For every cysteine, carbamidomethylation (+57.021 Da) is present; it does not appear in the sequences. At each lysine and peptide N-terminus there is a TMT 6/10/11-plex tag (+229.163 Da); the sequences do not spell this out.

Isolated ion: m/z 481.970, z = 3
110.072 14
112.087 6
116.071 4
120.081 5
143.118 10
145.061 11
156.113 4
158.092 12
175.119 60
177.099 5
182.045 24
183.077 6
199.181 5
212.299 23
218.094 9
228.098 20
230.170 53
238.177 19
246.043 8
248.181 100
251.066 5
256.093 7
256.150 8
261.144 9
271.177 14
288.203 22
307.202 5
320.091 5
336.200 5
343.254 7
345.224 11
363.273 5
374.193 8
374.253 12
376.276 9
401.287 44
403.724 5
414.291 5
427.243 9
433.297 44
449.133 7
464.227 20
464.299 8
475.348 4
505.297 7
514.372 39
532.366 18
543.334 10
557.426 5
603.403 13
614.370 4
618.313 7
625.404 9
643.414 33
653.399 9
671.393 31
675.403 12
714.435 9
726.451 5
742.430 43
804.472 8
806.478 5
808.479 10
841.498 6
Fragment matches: [(230.170, "intact tag"), (433.297, "y2"), (742.430, "b6"), (671.393, "b5"), (532.366, "y3"), (603.403, "y4"), (543.334, "b3"), (714.435, "a6"), (376.276, "y1"), (343.254, "b1"), (841.498, "b7"), (414.291, "b2"), (614.370, "b4")]
First choice: LAEAGAVAVGK [0.99]
PTMs: only the fixed ones; Intensity explained: 26%; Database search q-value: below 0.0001; Observed mass: 1442.888 Da; Order not shown by the fragments: none

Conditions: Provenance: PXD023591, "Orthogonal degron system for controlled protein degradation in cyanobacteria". The analysed material came from Synechococcus elongatus PCC 7942 = FACHB-805. Acetone precipitation, TFE-assisted reduction/alkylation, trypsin/LysC digestion, C18 StageTip cleanup, TMT labelling and pooling; nanoLC C18 125-min gradient on Q Exactive HF-X, top-15 HCD DDA. Sample details: strain: PCC 7942; method: TMT labelling, nanoLC-MS/MS Q Exactive HF-X, HCD DDA; mixed conditions: uninduced, 2 h induced, 4 h induced degron system (3 replicates each). Enzymatic digestion was performed using trypsin.